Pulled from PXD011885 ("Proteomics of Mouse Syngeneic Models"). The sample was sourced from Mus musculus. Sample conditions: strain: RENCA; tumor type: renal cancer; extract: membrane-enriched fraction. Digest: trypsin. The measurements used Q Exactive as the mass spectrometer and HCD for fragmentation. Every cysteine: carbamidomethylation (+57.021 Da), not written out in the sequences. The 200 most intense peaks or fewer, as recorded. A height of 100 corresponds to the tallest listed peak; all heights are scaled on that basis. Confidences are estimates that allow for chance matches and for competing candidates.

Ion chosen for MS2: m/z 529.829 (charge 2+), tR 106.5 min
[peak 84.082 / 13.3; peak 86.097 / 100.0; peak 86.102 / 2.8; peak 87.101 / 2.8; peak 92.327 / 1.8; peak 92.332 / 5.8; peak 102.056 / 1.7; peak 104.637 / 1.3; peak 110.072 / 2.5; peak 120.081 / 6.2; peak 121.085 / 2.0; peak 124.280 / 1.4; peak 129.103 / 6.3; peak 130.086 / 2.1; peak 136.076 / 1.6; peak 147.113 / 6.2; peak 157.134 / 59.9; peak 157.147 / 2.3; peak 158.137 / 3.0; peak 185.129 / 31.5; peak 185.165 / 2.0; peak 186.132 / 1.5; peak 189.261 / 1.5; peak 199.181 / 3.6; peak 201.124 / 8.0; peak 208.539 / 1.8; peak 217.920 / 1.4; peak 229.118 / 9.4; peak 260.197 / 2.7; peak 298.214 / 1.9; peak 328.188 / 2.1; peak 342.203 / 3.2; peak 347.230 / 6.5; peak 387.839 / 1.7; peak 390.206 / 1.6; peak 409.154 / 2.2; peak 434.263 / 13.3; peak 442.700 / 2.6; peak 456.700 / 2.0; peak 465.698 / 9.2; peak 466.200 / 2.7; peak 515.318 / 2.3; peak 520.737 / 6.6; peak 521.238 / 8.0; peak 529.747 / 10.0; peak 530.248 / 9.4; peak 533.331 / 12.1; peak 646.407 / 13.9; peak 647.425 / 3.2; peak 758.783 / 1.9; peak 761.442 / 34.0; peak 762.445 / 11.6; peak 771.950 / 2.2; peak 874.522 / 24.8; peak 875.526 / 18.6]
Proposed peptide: ALIDIVSSLK (0.99)
Mods: none
Elemental formula: C48H87N11O15
Precursor neutral mass: 1057.643 Da
Order not shown by the fragments: A1-L2, D4-I5
Fragment assignments: imm(K-NH3) = 84.082, imm(L/I) = 86.097, imm(L/I) 13C = 87.101, y1-H2O = 129.103, y1-NH3 = 130.086, y1 = 147.113, a2 = 157.134, a2 13C = 158.137, b2 = 185.129, b2 13C = 186.132, int. SL = 201.124, int. ID = 229.118, y2 = 260.197, b3 = 298.214, int. DIV = 328.188, int. LID = 342.203, y3 = 347.230, y4 = 434.263, y5-H2O = 515.318, y5 = 533.331, y7 = 761.442, y7 13C = 762.445, y8 = 874.522, y8 13C = 875.526